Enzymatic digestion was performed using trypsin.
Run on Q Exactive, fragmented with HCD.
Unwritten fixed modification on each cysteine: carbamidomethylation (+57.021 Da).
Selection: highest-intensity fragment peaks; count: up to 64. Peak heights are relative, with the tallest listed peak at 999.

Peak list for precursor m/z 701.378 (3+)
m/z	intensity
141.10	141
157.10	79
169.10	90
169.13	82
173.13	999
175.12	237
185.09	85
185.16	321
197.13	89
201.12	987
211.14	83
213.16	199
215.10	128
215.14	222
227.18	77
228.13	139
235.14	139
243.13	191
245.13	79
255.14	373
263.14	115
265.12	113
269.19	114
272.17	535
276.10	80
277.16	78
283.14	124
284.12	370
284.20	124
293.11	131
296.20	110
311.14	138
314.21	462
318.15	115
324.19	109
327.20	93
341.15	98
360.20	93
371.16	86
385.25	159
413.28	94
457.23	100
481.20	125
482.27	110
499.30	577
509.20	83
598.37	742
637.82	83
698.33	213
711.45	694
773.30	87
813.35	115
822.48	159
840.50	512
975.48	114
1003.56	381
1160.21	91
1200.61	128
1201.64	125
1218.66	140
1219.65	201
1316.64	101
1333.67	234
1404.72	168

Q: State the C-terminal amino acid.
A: That is arginine (R).

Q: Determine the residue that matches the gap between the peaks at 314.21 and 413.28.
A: Delta = 99.07; match: valine (V) (residue mass 99.07).

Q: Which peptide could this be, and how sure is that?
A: SILVTSPADGGTYELVNLPR
Estimated confidence: firm, 99%

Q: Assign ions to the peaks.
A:
a2 173.13
b2 201.12
y5 598.37
y6 711.45
y4 499.30
y2 272.17
y7 840.50
b3 314.21
y8 1003.56
y2-NH3 255.14
internal PAD 284.12
internal LV-CO 185.16
y1 175.12
y12 1333.67
internal EL-CO 215.14
internal LV 213.16
internal EL 243.13
y13 1404.72
y7-H2O 822.48
y3 385.25
internal PA-CO 141.10
internal NL 228.13
internal YE 293.11
internal TY 265.12
b3-H2O 296.20
y4-NH3 482.27
y12-NH3 1316.64
internal PADG 341.15
b4 413.28
internal LVN 327.20
internal PA 169.10
internal SPAD 371.16
internal SP 185.09
internal LP 211.14
internal SP-CO 157.10
internal IL 227.18